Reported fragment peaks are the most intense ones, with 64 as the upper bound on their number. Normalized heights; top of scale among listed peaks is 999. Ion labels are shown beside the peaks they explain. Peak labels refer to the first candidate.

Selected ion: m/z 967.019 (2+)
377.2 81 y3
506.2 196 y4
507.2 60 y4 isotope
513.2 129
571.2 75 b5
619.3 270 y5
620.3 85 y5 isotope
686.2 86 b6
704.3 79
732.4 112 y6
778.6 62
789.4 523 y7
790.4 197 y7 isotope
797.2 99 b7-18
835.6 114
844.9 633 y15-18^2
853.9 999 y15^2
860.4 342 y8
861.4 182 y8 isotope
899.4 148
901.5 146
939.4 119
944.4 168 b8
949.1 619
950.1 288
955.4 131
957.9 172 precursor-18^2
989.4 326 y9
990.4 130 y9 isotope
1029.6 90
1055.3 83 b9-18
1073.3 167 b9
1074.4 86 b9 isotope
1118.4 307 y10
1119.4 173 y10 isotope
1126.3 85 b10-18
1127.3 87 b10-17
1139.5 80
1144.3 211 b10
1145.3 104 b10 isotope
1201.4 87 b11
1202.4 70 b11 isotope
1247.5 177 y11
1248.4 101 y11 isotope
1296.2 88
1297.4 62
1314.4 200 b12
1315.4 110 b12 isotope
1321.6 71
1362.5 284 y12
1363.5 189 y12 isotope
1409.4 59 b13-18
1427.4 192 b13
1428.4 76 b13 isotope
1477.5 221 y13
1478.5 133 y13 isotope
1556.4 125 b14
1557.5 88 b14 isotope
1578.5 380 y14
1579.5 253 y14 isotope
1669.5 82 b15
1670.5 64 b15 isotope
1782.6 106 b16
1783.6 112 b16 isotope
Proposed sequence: LLQTDDEEEAGLLELLK(+4)
Confidence in the match: 99%
Mods: a SILAC label on K17 | Monoisotopic mass: 1932.0241 Da | Explained intensity: 80% | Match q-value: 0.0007 | Taxon: Homo sapiens

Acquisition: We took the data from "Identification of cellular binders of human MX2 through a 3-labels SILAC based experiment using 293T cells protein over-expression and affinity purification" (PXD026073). The sample under study is from Homo sapiens. Sample conditions: strain: 293T; material: cell lysate; extract: streptavidin affinity purification. Proteins were digested with trypsin. Source instrument: LTQ Orbitrap Velos. Fragment m/z values are accurate only to about 0.5.